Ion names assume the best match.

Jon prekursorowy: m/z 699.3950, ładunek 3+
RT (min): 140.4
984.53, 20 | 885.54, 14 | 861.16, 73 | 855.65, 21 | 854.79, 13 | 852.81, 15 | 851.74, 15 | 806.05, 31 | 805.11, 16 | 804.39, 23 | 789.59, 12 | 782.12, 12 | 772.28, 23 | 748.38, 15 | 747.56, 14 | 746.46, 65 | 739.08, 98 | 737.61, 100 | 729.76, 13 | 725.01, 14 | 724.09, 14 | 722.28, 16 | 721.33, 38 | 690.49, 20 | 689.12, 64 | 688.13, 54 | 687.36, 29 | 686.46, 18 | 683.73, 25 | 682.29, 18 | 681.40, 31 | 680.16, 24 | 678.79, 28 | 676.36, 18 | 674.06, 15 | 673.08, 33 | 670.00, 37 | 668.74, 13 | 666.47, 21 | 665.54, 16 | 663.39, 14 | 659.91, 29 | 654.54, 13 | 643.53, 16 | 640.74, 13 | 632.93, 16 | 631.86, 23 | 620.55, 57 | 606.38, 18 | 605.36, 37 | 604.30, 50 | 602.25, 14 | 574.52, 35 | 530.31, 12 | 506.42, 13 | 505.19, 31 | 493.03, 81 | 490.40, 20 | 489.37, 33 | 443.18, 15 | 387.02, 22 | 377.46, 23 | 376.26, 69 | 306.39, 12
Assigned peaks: [(376.26, "y1+"), (505.19, "y2+"), (620.55, "y3+"), (721.33, "y4+"), (804.39, "y12++"), (489.37, "b3+"), (772.28, "b6+"), (885.54, "b7+"), (443.18, "b7++"), (984.53, "b8+"), (493.03, "b8++"), (574.52, "b9++"), (631.86, "b10++"), (739.08, "b12++"), (861.16, "b14++"), (377.46, "y1+ M+1"), (722.28, "y4+ M+1")]
Call: (tmt)-GAMGIILVYDITDEK(tmt), probability 0.99
Formula: C89[13C]8H160N18[15N]2O28S
Precursor mass error: -0.4 ppm
Matched intensity: 37%
Backbone bonds with an ion: 10 of 14
Taxon: Homo sapiens
Precursor neutral mass: 2095.163 Da

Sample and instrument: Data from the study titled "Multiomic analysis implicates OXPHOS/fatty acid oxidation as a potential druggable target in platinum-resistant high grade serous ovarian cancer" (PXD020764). Sample organism: Homo sapiens. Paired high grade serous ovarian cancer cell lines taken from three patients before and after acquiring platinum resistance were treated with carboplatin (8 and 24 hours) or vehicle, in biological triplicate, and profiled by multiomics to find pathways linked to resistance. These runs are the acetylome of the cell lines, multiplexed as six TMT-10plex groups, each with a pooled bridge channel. Sample details: material: cells; health: high grade serous ovarian cancer; extract: acetyl-lysine peptide enrichment (acetylome); multiplexed conditions: cell line pairs (platinum-sensitive and resistant), carboplatin 8 h, 24 h or vehicle, plus bridge channel. The proteins underwent trypsin digestion. Setup: Orbitrap Fusion, CID. Expect fragment mass errors of up to 0.5 m/z.